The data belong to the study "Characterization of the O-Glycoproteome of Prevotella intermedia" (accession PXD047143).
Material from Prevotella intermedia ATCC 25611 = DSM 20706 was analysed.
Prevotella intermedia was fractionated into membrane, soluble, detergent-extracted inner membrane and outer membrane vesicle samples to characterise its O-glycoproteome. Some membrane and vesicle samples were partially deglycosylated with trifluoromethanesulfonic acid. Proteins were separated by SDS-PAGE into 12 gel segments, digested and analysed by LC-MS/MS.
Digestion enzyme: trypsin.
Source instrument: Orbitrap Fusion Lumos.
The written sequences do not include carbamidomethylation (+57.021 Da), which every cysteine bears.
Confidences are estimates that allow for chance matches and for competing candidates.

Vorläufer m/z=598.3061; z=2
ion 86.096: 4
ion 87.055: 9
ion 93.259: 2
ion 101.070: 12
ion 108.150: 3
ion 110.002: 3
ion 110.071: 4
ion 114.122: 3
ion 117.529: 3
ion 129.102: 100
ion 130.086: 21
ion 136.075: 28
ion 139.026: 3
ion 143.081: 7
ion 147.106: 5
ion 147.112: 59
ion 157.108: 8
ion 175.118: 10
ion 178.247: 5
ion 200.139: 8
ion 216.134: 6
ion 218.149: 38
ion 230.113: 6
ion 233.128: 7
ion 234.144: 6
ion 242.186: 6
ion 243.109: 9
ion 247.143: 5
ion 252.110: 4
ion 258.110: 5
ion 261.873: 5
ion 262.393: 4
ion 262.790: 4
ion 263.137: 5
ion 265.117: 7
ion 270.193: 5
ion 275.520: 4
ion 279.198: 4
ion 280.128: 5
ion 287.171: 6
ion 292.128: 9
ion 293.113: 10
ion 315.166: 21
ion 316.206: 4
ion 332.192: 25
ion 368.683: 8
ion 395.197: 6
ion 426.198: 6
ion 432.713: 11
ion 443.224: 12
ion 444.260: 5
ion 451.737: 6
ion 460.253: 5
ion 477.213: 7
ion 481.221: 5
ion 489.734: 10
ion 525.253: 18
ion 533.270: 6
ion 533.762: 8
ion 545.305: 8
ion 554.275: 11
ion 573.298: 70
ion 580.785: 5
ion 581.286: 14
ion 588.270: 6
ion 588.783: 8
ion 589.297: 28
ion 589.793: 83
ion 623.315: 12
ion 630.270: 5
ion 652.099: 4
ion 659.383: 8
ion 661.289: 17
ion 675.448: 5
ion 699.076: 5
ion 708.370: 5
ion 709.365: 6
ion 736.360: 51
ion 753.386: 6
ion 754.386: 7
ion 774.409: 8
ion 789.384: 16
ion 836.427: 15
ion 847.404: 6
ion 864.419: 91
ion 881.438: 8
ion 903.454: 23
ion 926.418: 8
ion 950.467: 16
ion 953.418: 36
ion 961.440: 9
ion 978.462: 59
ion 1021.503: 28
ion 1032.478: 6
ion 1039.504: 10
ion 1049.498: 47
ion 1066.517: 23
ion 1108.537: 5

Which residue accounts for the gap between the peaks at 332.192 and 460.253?
The two peaks differ by 128.061; this matches glutamine (Q), residue mass 128.059.

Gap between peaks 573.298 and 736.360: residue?
The difference is 163.062, which corresponds to tyrosine (Y), residue mass 163.063.

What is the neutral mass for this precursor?
The m/z less the proton mass (1.00728), all multiplied by 2, is 1194.598 Da.

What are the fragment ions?
147.112 y(1), 218.149 y(2), 332.192 y(3), 460.253 y(4), 623.315 y(5), 926.418 y(8), 1039.504 y(9), 270.193 b(2), 444.260 b(4), 573.298 b(5), 736.360 b(6), 368.683 b(6)++, 864.419 b(7), 432.713 b(7)++, 978.462 b(8), 489.734 b(8)++, 1049.498 b(9), 525.253 b(9)++, 129.102 y(1)-H2O, 130.086 y(1)-NH3, 200.139 y(2)-H2O, 315.166 y(3)-NH3, 443.224 y(4)-NH3, 961.440 b(8)-NH3, 481.221 b(8)-NH3++, 1032.478 b(9)-NH3, 545.305 a(5), 708.370 a(6), 836.427 a(7), 950.467 a(8), 1021.503 a(9), 589.297 precursor-H2O++, 589.793 precursor-NH3++, 243.109 QN internal, 265.117 EY-CO internal, 292.128 YQ internal, 293.113 EY internal, 86.096 imm L/I, 87.055 imm N, 101.070 imm Q, 136.075 imm Y

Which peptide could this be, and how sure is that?
#1 RLSSEYQNAK 0.99